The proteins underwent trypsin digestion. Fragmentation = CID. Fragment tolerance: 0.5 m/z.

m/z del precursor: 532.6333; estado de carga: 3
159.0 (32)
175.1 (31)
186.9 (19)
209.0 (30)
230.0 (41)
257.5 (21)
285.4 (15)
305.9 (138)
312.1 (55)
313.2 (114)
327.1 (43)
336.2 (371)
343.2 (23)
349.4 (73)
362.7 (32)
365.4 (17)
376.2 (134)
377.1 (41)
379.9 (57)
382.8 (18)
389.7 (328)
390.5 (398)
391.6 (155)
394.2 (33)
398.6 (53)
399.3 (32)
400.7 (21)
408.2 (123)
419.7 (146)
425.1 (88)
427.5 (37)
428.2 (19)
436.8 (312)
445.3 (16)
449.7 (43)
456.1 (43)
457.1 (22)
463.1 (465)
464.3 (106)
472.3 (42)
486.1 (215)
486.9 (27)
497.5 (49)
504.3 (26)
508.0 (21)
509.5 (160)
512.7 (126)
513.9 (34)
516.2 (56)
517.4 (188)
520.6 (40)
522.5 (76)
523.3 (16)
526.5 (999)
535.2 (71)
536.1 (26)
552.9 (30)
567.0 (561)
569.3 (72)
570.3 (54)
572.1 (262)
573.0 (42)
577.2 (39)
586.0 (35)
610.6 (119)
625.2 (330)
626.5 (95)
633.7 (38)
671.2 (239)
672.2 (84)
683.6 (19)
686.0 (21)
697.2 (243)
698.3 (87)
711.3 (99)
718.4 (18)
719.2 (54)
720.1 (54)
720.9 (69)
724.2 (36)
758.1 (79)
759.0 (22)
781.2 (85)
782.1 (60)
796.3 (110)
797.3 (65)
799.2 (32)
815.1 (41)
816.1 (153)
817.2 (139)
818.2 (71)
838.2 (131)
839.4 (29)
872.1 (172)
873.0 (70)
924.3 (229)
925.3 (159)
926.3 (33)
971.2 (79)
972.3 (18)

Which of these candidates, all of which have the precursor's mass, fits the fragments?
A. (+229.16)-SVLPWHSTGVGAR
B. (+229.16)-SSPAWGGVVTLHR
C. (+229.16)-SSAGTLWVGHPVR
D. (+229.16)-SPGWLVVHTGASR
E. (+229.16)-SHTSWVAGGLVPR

B. The number of matched b and y ions is 6 for A, 19 for B, 4 for C, 4 for D and 4 for E.

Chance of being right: 0.99
Peaks accounted for:
526.5: precursor-H2O+++
625.2: y5
436.8: b7++
572.1: b4
486.1: b8++
419.7: y8++
838.2: y8
512.7: y9++
408.2: b6++
313.2: y5++
711.3: b12++
425.1: y3
781.2: y7
758.1: b5
312.1: y2
573.0: b4 isotope
815.1: b6
724.2: y6
362.7: y6++
839.4: y8 isotope
759.0: b5 isotope